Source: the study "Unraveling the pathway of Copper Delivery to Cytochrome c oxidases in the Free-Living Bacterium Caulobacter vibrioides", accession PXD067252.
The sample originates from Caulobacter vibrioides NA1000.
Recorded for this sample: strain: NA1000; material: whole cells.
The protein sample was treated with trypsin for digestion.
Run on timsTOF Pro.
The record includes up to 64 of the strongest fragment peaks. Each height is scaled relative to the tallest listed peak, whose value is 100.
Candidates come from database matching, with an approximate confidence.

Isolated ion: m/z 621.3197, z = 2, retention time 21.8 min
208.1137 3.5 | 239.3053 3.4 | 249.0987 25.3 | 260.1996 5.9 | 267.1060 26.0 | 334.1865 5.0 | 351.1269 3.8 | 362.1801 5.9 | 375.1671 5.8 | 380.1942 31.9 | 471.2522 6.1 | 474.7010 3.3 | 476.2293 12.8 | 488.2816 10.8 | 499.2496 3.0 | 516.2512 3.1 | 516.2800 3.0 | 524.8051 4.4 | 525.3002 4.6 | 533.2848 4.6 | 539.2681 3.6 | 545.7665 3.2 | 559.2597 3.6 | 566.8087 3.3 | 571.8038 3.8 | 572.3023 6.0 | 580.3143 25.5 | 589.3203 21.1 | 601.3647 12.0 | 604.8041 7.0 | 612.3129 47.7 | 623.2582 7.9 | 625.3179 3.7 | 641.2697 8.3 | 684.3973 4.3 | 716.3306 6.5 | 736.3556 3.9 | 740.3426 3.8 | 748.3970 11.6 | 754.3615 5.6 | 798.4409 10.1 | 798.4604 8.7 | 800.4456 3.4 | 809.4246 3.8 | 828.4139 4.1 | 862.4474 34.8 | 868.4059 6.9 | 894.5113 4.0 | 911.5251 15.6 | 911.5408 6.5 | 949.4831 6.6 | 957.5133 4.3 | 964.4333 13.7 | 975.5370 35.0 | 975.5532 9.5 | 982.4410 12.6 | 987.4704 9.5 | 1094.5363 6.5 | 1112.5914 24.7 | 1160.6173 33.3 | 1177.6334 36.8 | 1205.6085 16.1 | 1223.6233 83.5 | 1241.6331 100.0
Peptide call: EHLNM(ox)LNNLK (prob. 99%)
Formula: C52H88N16O17S | Theoretical neutral mass: 1240.6234 Da | Matched intensity: 55% | Measured neutral mass: 1240.625 Da | Residues whose order the peaks leave open: L9-K10
Annotated peaks:
| m/z | ion |
|---|---|
| 249.0987 | b2-H2O |
| 260.1996 | y2 |
| 267.1060 | b2 |
| 362.1801 | b3-H2O |
| 380.1942 | b3 |
| 471.2522 | y4-NH3 |
| 476.2293 | b4-H2O |
| 488.2816 | y4 |
| 539.2681 | b9-H2O^2+ |
| 589.3203 | prec-CH4SO^2+ |
| 601.3647 | y5 |
| 612.3129 | prec-H2O^2+ |
| 623.2582 | b5-H2O |
| 641.2697 | b5 |
| 736.3556 | b6-H2O |
| 748.3970 | y6 |
| 754.3615 | b6 |
| 862.4474 | y7 |
| 868.4059 | b7 |
| 964.4333 | b8-H2O |
| 975.5370 | y8 |
| 982.4410 | b8 |
| 1112.5914 | y9 |
| 1241.6331 | prec |